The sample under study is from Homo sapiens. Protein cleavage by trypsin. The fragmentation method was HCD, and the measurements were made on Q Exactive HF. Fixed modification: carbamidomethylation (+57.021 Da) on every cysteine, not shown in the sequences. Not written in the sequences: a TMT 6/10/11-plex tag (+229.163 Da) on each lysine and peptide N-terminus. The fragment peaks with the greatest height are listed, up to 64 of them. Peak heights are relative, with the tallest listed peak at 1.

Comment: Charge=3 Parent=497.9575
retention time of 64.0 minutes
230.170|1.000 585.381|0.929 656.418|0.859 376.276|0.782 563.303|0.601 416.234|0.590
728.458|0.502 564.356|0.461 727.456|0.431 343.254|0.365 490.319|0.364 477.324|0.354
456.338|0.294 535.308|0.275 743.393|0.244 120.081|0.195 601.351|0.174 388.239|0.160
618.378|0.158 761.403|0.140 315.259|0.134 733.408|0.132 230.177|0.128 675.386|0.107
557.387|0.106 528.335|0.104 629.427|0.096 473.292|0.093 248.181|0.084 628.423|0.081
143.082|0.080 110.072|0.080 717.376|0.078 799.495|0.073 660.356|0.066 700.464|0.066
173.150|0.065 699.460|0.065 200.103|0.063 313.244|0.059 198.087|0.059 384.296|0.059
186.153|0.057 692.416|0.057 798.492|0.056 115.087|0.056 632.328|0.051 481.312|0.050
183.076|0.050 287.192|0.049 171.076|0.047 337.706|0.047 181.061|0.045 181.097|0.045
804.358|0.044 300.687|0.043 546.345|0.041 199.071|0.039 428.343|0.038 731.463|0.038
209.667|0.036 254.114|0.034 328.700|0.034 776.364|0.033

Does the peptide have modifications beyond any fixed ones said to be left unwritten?
Modifications to report: none.

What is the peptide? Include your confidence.
GEFPTLQNK (confidence 99%)

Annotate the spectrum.
230.170 cleaved tag; 376.276 y1; 563.303 b3; 416.234 b2; 490.319 y2; 535.308 a3; 743.393 b5-H2O; 120.081 imm(F); 601.351 y3-NH3; 388.239 a2; 618.378 y3; 761.403 b5; 733.408 a5; 473.292 y2-NH3; 660.356 b4; 287.192 b1; 731.463 y4
Likely also present: LLEAAAQSTK (3+, m/z 497.30): 456.338 b2; 477.324 y2; 564.356 y3; 585.381 b3; 656.418 b4; 692.416 y4; 727.456 b5; 798.492 b6